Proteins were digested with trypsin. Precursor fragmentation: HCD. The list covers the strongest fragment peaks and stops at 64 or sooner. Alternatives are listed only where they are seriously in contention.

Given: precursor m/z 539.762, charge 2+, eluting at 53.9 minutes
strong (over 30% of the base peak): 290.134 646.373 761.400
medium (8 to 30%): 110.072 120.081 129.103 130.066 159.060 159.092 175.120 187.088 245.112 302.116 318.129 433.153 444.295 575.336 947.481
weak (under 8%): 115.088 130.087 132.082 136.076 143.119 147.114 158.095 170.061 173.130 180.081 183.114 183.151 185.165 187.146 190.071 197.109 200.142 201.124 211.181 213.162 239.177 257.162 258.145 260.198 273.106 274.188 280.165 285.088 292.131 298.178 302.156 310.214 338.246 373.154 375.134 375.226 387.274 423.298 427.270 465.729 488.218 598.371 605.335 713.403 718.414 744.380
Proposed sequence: MWDAMGLVR
Chance of being right: 99%
Modifications: none
Chemical formula: C47H75N13O12S2
Theoretical neutral mass: 1077.5100 Da
Share of listed intensity explained: 64%
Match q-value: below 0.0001
Measured neutral mass: 1077.509 Da
Marked peaks: 761.400: y7 | 290.134: a2 | 646.373: y6 | 947.481: y8 | 159.092: immonium W | 175.120: y1 | 575.336: y5 | 444.295: y4 | 318.129: b2 | 433.153: b3 | 302.116: internal WD | 465.729: y8-NH3++ | 257.162: y2-NH3 | 375.134: internal DAMG | 185.165: internal LV-CO | 744.380: y7-NH3 | 427.270: y4-NH3 | 274.188: y2 | 373.154: internal WDA | 213.162: internal LV | 158.095: y1-NH3 | 387.274: y3 | 302.156: internal MGL